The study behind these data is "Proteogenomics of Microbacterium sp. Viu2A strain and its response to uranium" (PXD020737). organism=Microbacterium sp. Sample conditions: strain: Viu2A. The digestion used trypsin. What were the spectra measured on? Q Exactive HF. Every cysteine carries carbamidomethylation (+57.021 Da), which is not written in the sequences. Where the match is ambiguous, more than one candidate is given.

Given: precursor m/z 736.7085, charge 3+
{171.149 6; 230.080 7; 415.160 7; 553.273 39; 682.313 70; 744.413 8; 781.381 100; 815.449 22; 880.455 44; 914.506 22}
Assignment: LKNAM[Oxidation]VAAVNDGQVVEGGYTR 0.90
Formula: C93H154N28O32S
Mass error: +1.4 ppm
Backbone bonds with an ion: 7 of 20
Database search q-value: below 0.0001
Order not shown by the fragments: L1-A7, N10-Q13, G17-R21
Peak assignments:
{171.149 6 <?>; 230.080 7 <internal ND>; 415.160 7 <internal NDGQ>; 553.273 39 <y5>; 682.313 70 <y6>; 744.413 8 <b7>; 781.381 100 <y7>; 815.449 22 <b8>; 880.455 44 <y8>; 914.506 22 <b9>}